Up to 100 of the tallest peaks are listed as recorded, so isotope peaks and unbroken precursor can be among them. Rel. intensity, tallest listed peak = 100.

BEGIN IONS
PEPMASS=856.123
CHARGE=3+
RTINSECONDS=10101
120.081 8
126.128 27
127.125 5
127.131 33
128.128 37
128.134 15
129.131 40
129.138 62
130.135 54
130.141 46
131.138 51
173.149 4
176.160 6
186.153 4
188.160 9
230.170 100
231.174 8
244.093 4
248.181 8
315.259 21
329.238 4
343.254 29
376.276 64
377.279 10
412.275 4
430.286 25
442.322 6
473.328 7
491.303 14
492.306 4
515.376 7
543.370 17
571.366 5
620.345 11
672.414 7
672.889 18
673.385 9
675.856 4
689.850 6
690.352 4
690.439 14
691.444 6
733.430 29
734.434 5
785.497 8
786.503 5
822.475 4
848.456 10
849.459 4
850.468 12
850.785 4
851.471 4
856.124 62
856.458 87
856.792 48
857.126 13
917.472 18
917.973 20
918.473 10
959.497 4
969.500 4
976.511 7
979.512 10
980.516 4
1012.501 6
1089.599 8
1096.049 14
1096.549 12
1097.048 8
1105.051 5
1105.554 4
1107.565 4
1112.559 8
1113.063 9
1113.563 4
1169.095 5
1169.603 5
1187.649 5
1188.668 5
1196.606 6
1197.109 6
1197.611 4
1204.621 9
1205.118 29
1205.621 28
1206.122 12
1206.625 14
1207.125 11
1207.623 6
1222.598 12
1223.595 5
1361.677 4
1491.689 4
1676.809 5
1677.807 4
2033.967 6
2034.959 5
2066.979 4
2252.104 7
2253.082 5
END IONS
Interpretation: (tmt)-LSIFC(cam)EQDRVLQDLEDK(tmt), very strong, 99%
Modifications: a TMT 6/10/11-plex tag on the N-terminus, carbamidomethylation on C5 and a TMT 6/10/11-plex tag on K17 | Monoisotopic mass: 2565.3514 Da | Share of listed intensity explained: 82% | Backbone bonds with an ion: 16 of 16 | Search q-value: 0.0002 | Protein: Pleckstrin homology domain-containing family A member 7 (PLEKHA7, Q6IQ23) | Position in protein: 695-711 | Species: Homo sapiens | Residues the ladder does not order: none
Labelled peaks: 120.08: immonium F, 126.13: reporter, 127.13: reporter, 127.13: reporter, 128.13: reporter, 128.13: reporter, 129.13: reporter, 129.14: reporter, 130.14: reporter, 130.14: reporter, 131.14: reporter, 230.17: whole tag, 231.17: whole tag M+1, 244.09: internal-QD, 315.26: a1, 343.25: b1, 376.28: y1, 377.28: y1 M+1, 412.28: b2-H2O, 430.29: b2, 491.30: y2, 492.31: y2 M+1, 515.38: a3, 543.37: b3, 620.35: y3, 672.89: y9 2+, 673.39: y9 2+ M+1, 689.85: b9 2+, 690.35: b9 2+ M+1, 690.44: b4, 691.44: b4 M+1, 733.43: y4, 734.43: y4 M+1, 822.48: a5, 848.46: y5, 849.46: y5 M+1, 850.47: b5, 851.47: b5 M+1, 856.12: precursor 3+, 856.46: precursor 3+ M+1, 856.79: precursor 3+ M+2, 857.13: precursor 3+ M+3, 917.47: b13 2+, 917.97: b13 2+ M+1, 918.47: b13 2+ M+2, 959.50: y6-NH3, 976.51: y6, 979.51: b6, 980.52: b6 M+1, 1012.50: y14 2+, 1089.60: y7, 1096.05: b16 2+, 1096.55: b16 2+ M+1, 1097.05: b16 2+ M+2, 1107.57: b7, 1112.56: y16 2+, 1113.06: y16 2+ M+1, 1113.56: y16 2+ M+2, 1188.67: y8, 1222.60: b8, 1223.60: b8 M+1, 1361.68: b9-NH3

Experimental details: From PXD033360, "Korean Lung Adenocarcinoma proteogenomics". Sample source (organism): Homo sapiens. Protein cleavage by trypsin. Setup: Q Exactive, HCD.